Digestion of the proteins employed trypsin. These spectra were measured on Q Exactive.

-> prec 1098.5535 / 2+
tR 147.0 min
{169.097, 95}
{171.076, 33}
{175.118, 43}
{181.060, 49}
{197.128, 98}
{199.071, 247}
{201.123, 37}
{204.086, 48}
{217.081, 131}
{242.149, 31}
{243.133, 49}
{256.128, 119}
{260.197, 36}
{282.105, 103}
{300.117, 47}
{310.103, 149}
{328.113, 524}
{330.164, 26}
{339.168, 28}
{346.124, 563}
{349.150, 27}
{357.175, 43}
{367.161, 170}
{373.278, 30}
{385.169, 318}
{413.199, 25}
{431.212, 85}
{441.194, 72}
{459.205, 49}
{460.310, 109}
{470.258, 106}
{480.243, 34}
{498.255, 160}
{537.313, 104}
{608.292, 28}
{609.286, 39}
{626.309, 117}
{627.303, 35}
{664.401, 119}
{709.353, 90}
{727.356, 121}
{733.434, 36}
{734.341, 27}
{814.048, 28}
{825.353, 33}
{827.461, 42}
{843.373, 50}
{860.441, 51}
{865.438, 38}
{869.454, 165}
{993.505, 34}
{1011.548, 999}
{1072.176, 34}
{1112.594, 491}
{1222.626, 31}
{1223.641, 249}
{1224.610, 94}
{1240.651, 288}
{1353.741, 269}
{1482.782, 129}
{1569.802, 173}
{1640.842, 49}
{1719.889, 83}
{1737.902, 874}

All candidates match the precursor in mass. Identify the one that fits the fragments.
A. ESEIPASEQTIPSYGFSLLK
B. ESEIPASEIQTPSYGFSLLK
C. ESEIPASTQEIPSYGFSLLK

Answer B: ESEIPASEIQTPSYGFSLLK. Matching the b and y ions to the spectrum gives 17 for A, 19 for B and 15 for C.

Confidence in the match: confident, 99%
Matched peaks:
ion	m/z
y9	1011.548
y16	1737.902
b3	346.124
b3-18	328.113
y10	1112.594
int. PASE	385.169
y11	1240.651
y12	1353.741
y11-17	1223.641
b2-18	199.071
y14	1569.802
y16(2+)	869.454
int. PASEI	498.255
b2	217.081
y13	1482.782
y6	664.401
int. PAS	256.128
int. PASEIQ	626.309
y4	460.310
int. PA	169.097
a4	431.212
y16-18	1719.889
b4-18	441.194
y16-18(2+)	860.441
b8	843.373
b4	459.205
y15	1640.842
int. EI	243.133
y7	827.461
b6-18	609.286
int. SL	201.123
y2	260.197
b6	627.303
b8-18	825.353
y11-18	1222.626
int. IQ	242.149
y3	373.278
int. SEI	330.164